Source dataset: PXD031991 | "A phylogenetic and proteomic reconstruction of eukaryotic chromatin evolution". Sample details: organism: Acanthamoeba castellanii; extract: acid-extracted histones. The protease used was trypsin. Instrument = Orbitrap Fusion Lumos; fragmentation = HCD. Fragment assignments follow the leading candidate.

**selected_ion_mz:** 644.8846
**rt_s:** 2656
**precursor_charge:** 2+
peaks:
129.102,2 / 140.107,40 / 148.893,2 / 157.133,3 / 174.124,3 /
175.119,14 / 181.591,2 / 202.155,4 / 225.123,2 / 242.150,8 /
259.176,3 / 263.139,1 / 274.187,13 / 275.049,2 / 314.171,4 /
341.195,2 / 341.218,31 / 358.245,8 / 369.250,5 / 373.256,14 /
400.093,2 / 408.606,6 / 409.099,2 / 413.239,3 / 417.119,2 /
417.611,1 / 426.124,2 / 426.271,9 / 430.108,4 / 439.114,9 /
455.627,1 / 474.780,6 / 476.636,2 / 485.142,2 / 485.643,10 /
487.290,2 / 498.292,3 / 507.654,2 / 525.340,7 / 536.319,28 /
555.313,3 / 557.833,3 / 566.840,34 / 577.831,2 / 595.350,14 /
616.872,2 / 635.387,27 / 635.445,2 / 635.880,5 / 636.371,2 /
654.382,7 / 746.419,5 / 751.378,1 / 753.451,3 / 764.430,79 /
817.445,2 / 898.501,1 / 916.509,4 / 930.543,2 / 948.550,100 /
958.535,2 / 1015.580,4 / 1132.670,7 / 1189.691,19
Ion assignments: 175.119: y1, 274.187: y2, 373.256: y3, 536.319: y4, 635.387: y5, 764.430: y6, 948.550: y7, 474.780: y7^2, 1132.670: y8, 566.840: y8^2, 1189.691: y9, 595.350: y9^2, 341.218: b3, 525.340: b4, 654.382: b5, 753.451: b6, 916.509: b7, 1015.580: b8, 557.833: b9^2, 746.419: y6-H2O, 930.543: y7-H2O, 898.501: b7-H2O, 129.102: a2, 635.880: parent-H2O^2, 636.371: parent-NH3^2, 242.150: int GK(+56.03), 263.139: int VY, 314.171: int K(+56.03)E, 369.250: int K(+56.03)K(+56.03), 413.239: int K(+56.03)EV, 426.271: int GK(+56.03)K(+56.03), 498.292: int K(+56.03)K(+56.03)E, 555.313: int GK(+56.03)K(+56.03)E
ID: VGK(+56.03)K(+56.03)EVYVVR
Reliability: strong
Modifications: propionylation on K3 and propionylation on K4
Elemental formula: C60H101N15O16
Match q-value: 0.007
Protein: Large ribosomal subunit protein eL19 (rpl19e, A0A060HKY7)